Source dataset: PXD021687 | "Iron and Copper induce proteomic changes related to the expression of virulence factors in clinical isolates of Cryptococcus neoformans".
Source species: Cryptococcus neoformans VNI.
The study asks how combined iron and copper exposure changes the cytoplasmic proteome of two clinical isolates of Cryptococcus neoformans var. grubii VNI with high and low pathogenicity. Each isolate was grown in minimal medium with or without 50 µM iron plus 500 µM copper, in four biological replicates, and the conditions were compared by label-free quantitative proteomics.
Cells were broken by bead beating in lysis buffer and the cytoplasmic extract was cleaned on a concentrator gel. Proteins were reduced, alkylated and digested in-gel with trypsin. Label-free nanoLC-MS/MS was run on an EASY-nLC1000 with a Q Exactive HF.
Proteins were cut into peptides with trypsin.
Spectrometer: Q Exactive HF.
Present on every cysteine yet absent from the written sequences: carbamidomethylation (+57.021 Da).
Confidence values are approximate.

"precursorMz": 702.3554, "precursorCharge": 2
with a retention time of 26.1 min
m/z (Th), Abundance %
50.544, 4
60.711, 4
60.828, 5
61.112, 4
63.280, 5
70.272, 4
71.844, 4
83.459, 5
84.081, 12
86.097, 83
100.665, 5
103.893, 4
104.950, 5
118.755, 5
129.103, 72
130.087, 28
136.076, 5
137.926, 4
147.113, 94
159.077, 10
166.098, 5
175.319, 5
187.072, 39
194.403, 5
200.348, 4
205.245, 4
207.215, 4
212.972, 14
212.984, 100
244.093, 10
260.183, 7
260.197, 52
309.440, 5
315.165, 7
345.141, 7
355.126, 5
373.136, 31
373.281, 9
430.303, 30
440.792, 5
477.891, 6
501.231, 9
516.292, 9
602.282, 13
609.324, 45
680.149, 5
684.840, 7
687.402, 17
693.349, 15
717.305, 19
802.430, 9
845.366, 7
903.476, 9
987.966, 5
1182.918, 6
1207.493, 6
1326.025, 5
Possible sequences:
1. GEGEKTDQEGLIK (firm, 99%)
Mods: none; Formula: C58H98N16O24; Calculated mass: 1402.6940 Da; Precursor error: +1.6 ppm; Cleavages seen: 11 of 12; Protein match: 2,3-bisphosphoglycerate-independent phosphoglycerate mutase (CNAG_06900, J9VL33); Protein positions: 229-241; Observed mass: 1402.696 Da; Residues the ladder does not order: G1-E2
Fragment matches:
147.113,y1
86.097,Imm-L/I
129.103,y1-H2O
260.197,y2
609.324,y11²⁺
187.072,b2
373.136,b4
430.303,y4
130.087,y1-NH3
717.305,b7
687.402,y6
693.349,parent-H2O²⁺
602.282,b6
84.081,Imm-K-NH3
244.093,b3
159.077,a2
802.430,y7
903.476,y8
501.231,b5
516.292,y9²⁺
373.281,y3
315.165,internal-GEK
345.141,a4
845.366,b8
355.126,b4-H2O